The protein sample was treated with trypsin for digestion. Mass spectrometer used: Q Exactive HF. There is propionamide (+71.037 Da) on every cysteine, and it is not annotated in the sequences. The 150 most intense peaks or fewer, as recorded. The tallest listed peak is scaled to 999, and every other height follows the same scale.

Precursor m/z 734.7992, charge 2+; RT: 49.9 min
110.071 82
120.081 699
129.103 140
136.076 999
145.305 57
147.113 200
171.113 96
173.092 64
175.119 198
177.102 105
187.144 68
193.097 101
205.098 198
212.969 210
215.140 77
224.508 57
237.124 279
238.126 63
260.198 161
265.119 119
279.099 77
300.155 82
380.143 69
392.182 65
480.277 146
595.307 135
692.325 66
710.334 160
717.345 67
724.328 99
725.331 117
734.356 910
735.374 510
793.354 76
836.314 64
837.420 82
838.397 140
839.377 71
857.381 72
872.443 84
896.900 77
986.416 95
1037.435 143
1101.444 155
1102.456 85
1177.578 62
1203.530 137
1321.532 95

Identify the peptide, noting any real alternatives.
FGYDEM(ox)DN(deam)GYLK (99%)

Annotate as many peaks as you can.
y(1)+ (147.113), y(2)+ (260.198), y(4)+ (480.277), y(5)+ (595.307), y(6)+ (710.334), y(7)+ (857.381), y(8)+ (986.416), y(9)+ (1101.444), y(11)+ (1321.532), b(2)+ (205.098), y(1)-H2O+ (129.103), y(6)-H2O+ (692.325), y(7)-H2O+ (839.377), a(2)+ (177.102), int(YD) (279.099), F immonium (120.081), Y immonium (136.076), y(9)+ 13C (1102.456)

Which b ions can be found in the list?
b2.

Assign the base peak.
The m/z 136.076 peak is Y immonium, meaning the immonium ion of tyrosine.

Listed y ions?
y1, y2, y4, y5, y6, y7, y8, y9 and y11.